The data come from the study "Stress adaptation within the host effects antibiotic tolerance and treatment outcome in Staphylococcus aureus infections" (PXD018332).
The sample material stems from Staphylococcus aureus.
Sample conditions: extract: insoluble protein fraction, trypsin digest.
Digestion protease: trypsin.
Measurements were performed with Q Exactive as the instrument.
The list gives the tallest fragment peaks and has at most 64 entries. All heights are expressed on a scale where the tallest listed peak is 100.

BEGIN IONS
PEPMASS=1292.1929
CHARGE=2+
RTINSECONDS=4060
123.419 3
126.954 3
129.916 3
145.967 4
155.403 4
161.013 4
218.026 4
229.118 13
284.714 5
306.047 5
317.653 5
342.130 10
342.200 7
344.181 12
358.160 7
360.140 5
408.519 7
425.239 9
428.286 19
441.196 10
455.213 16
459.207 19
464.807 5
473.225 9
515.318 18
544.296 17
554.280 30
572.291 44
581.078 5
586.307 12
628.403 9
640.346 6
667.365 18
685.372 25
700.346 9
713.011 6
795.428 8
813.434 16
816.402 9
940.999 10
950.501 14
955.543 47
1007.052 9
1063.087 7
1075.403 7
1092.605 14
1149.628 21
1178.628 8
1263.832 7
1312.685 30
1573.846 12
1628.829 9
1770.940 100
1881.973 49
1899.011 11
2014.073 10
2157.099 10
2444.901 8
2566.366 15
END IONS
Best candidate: VEETLIQPTFIYGHPTEISPLAK, probability 99%
Modifications: none
Molecular formula: C120H187N27O36
Monoisotopic mass: 2582.3632 Da
Mass error: +3.1 ppm
Matched intensity: 72%
Bonds covered: 13 of 22
Ions assigned: 229.12 is b2 | 342.13 is EET-H2O internal | 344.18 is ETL internal | 358.16 is b3 | 360.14 is EET internal | 428.29 is y4 | 441.20 is b4-H2O | 459.21 is b4 | 473.23 is EETL internal | 515.32 is y5 | 544.30 is a5 | 554.28 is b5-H2O | 572.29 is b5 | 628.40 is y6 | 667.37 is b6-H2O | 685.37 is b6 | 795.43 is b7-H2O | 813.43 is b7 | 941.00 is y17-H2O(2+) | 955.54 is y9 | 1063.09 is y19(2+) | 1092.61 is y10 | 1149.63 is y11 | 1312.69 is y12 | 1628.83 is b14 | 1770.94 is y16 | 1881.97 is y17-NH3 | 1899.01 is y17